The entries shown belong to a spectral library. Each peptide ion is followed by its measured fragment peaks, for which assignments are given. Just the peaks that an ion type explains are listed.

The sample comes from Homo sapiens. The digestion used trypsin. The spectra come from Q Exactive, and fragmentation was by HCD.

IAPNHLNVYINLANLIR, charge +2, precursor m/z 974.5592
110.0714   0.505 imm. H; 157.1335   0.060 a2; 175.1189   0.241 y1; 184.1079   0.044 internal-PN-CO; 185.1280   0.053 b2; 212.1028   0.167 internal-PN; 223.1553   0.087 internal-HL-CO; 251.1496   0.130 internal-HL;
252.1093   0.068 internal-NH; 288.2018   0.052 y2; 349.1614   0.396 internal-PNH; 365.1933   0.058 internal-NHL; 420.1974   0.058 internal-APNH; 462.2463   0.215 internal-PNHL; 464.2584   0.039 internal-HLNV; 505.2879   0.144 a5;
533.2818   0.259 b5; 576.2885   0.134 internal-PNHLN; 586.3649   0.120 y5; 618.3733   0.096 a6; 646.3682   0.194 b6; 675.3594   0.168 internal-PNHLNV; 699.4495   0.088 y6; 760.4096   0.069 b7;
776.9427   0.064 y13++; 813.4932   0.267 y7; 831.4805   0.041 a8; 859.4725   0.079 b8; 873.9869   0.050 y15-NH3++; 882.4987   0.136 y15++; 882.9981   0.165 y15++ isotope; 926.5778   0.298 y8;
1022.5438   0.042 b9; 1089.6394   0.800 y9; 1135.6169   0.044 b10; 1188.7090   0.333 y10; 1285.7291   0.056 y11-NH3; 1302.7515   1.000 y11; 1415.8344   0.531 y12; 1552.8833   0.093 y13;
1666.9189   0.060 y14; 1667.9355   0.069 y14 isotope; 1763.9818   0.039 y15
Est. probability: 99%

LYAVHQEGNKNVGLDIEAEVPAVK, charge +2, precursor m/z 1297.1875
110.0713   0.077 imm. H; 129.1021   0.043 y1-H2O; 136.0755   0.019 imm. Y; 141.1014   0.029 internal-PA-CO; 147.1122   0.036 y1; 169.0967   0.147 internal-PA; 228.1698   0.021 y2-H2O; 246.1803   0.109 y2;
249.1601   0.026 a2; 266.1245   0.037 internal-HQ; 268.1645   0.153 internal-VPA; 277.1537   0.056 b2; 317.2168   0.027 y3; 348.1906   0.102 b3; 367.2323   0.020 internal-VPAV; 396.2583   0.026 y4-H2O;
414.2695   1.000 y4; 513.3389   0.146 y5; 556.3239   0.054 a5; 584.3173   0.096 b5; 642.3810   0.039 y6; 712.3755   0.111 b6; 713.4137   0.082 y7; 841.4169   0.102 b7;
898.4338   0.031 b8; 955.5421   0.079 y9; 1012.4842   0.047 b9; 1070.5734   0.033 y10; 1090.5503   0.018 b20++; 1140.5718   0.057 b10; 1236.6089   0.026 b11-H2O; 1240.6648   0.077 y12;
1254.6270   0.025 b11; 1288.6644   0.030 prec-NH3++; 1353.6877   0.086 b12; 1453.7874   0.037 y14; 1523.7889   0.031 b14; 1638.8199   0.057 b15; 1752.9369   0.056 y17; 1880.9393   0.019 b17;
1881.9783   0.046 y18; 2081.0210   0.045 b19; 2152.0828   0.021 a20; 2180.0984   0.071 b20
Est. probability: 99%